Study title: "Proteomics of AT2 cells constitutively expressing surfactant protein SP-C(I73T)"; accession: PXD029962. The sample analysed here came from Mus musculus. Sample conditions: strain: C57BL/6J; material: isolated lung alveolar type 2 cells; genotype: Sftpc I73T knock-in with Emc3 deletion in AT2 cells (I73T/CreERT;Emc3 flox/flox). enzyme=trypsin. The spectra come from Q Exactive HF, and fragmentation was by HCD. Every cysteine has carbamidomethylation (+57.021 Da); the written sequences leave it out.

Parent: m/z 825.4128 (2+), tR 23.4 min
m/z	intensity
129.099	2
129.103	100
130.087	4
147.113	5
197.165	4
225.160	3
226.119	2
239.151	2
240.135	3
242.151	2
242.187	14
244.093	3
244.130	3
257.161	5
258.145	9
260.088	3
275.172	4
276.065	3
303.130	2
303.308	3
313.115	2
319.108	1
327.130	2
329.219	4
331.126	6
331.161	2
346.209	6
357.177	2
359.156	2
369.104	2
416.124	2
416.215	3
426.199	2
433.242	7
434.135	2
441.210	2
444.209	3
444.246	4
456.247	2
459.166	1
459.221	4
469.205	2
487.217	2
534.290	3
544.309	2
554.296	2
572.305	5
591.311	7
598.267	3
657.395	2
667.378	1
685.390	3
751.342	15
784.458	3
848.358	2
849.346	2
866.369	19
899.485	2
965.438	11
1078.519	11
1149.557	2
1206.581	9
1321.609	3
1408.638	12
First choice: LKSDGALVDCGTSAQK
Confidence in the match: confident, 99%
Other possibilities: -
Elemental formula: C67H116N20O26S
Theoretical neutral mass: 1648.8090 Da
Precursor mass error: +1.2 ppm
Protein: Sepiapterin reductase (Spr, Q64105)
Residues: 226-241
Matched peaks: y1-H2O at 129.10, y1-NH3 at 130.09, y1 at 147.11, b2-NH3 at 225.16, int. GAL at 242.15, b2 at 242.19, int. DGA at 244.09, y2-H2O at 257.16, y2-NH3 at 258.15, int. SDG at 260.09, y2 at 275.17, int. DC at 276.07, int. CGT at 319.11, b3 at 329.22, int. SDGA at 331.13, int. KSD at 331.16, y3 at 346.21, int. DGAL at 357.18, y4-NH3 at 416.22, y4 at 433.24, int. DCGT at 434.14, b4 at 444.25, y5 at 534.29, a6 at 544.31, b6-H2O at 554.30, b6 at 572.31, y6 at 591.31, a7 at 657.40, b7-H2O at 667.38, b7 at 685.39, y7 at 751.34, b8 at 784.46, y8-H2O at 848.36, y8-NH3 at 849.35, y8 at 866.37, b9 at 899.49, y9 at 965.44, y10 at 1078.52, y11 at 1149.56, y12 at 1206.58, y13 at 1321.61, y14 at 1408.64